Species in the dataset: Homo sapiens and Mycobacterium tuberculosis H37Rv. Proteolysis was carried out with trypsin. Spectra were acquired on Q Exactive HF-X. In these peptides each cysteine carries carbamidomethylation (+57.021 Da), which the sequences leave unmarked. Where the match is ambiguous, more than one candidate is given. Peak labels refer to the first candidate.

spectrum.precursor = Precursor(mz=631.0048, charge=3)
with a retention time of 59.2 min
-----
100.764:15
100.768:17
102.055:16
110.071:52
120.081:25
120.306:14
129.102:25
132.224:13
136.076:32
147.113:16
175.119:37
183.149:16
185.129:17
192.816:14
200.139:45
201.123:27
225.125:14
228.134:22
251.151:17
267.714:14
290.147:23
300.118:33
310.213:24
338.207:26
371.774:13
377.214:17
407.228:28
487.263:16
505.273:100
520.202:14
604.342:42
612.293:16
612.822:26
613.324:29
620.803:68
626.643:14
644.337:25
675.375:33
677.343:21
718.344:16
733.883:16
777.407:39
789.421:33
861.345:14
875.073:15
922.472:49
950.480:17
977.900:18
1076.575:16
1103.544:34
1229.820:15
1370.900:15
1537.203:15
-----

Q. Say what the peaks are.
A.
immonium H: 110.071
y1: 175.119
int. VQ-CO: 200.139
int. IS: 201.123
b2: 225.125
int. VQ: 228.134
int. IH: 251.151
a3: 310.213
b3: 338.207
y3: 377.214
b4-H2O: 407.228
y4-H2O: 487.263
y4: 505.273
y5: 604.342
y11-NH3^2: 612.293
y11^2: 620.803
b12^2: 644.337
y6: 675.375
y12^2: 677.343
y13^2: 733.883
y14^2: 777.407
y7: 789.421
y10: 1103.544

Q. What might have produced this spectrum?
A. [Gln->pyro-Glu]-QLISLIHDQANAVQTTR
Reliability: confident, 99%